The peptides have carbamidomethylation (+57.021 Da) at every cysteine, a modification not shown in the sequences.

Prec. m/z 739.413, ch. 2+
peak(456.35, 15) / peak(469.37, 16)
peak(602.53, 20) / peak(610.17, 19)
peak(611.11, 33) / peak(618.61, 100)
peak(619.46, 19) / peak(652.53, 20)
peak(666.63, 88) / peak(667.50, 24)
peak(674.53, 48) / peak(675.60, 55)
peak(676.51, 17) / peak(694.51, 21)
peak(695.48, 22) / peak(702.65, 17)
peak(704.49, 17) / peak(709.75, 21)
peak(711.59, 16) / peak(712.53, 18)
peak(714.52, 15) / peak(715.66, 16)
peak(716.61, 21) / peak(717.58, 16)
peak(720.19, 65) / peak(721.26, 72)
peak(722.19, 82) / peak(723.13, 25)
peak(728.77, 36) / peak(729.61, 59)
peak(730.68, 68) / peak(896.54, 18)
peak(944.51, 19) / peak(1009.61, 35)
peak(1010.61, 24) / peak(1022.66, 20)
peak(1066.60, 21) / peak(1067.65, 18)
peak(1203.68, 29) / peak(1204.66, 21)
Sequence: LEGRPVMIIGHQK
Posterior probability: 99%
Share of listed intensity explained: 42% | Backbone bonds with an ion: 9 of 12 | Observed mass: 1476.811 Da | Residues whose order the peaks leave open: L1-E2, G3-R4, P5-V6
Fragment matches: y4 = 469.37, y6 = 695.48, y9 = 1022.66, y11(2+) = 618.61, b4 = 456.35, b6 = 652.53, b8 = 896.54, b9 = 1009.61, b10 = 1066.60, b11 = 1203.68, b11(2+) = 602.53, b12(2+) = 666.63, precursor-H2O(2+) = 730.68, b9+i = 1010.61, b10+i = 1067.65, b11+i = 1204.66

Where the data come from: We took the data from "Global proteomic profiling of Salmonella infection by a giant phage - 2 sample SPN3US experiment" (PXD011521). Protein digestion was performed with trypsin. Instrument of acquisition: LTQ Orbitrap Velos. Fragment tolerance: 0.5 m/z.